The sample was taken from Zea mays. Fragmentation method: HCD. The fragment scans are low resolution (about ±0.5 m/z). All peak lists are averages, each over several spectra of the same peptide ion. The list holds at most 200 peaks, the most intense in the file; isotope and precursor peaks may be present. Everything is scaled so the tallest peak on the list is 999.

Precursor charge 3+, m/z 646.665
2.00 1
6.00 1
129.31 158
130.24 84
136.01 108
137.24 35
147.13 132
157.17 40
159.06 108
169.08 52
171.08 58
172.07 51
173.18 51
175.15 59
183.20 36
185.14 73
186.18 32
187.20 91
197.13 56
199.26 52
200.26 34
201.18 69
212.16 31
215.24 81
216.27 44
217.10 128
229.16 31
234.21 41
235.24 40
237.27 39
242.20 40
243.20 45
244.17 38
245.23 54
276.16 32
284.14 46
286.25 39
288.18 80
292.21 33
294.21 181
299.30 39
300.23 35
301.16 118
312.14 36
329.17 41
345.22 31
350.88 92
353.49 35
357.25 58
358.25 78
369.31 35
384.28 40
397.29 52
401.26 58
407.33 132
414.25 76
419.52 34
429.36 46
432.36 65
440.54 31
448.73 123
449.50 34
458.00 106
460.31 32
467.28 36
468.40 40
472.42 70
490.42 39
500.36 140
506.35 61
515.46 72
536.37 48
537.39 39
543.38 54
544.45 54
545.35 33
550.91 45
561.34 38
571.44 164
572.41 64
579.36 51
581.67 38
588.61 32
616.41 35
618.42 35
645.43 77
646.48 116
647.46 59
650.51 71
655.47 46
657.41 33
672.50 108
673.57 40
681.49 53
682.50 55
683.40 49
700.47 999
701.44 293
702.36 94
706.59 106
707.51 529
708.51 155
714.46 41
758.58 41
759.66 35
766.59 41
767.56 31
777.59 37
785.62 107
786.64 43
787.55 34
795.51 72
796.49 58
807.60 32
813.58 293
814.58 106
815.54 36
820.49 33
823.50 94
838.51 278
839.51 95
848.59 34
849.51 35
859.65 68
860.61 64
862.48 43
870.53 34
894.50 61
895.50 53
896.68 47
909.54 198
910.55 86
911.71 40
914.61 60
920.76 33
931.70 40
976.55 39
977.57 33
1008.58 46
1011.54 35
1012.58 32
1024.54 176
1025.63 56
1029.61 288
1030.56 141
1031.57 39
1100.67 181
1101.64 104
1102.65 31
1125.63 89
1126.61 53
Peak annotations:
| m/z | ion |
|---|---|
| 700.47 | b6 |
| 707.51 | y6 |
| 701.44 | b6 isotope |
| 813.58 | b7 |
| 1029.61 | b9 |
| 838.51 | y7 |
| 909.54 | y8 |
| 294.21 | y2 |
| 1100.67 | b10 |
| 1024.54 | y9 |
| 571.44 | b5 |
| 708.51 | y6 isotope |
| 1030.56 | b9 isotope |
| 500.36 | b4 |
| 147.13 | y1 |
| 407.33 | y3 |
| 672.50 | a6 |
| 458.00 | b8^2 |
| 814.58 | b7 isotope |
| 1101.64 | b10 isotope |
| 839.51 | y7 isotope |
| 350.88 | b6^2 |
| 1125.63 | y10 |
| 910.55 | y8 isotope |
| 795.51 | b7-H2O |
| 650.51 | y5 |
| 572.41 | b5 isotope |
| 914.61 | b8 |
| 401.26 | b3 |
| 1025.63 | y9 isotope |
| 682.50 | b6-H2O |
| 1126.61 | y10 isotope |
| 536.37 | y4 |
| 237.27 | b2-NH3 |
| 820.49 | y7-H2O |
Interpretation: RPFVAEITDAMGNEIFK - 99%
Modifications: none; Calculated monoisotopic mass: 1936.9717 Da; Intensity explained: 49%; Cleavages seen: 14 of 16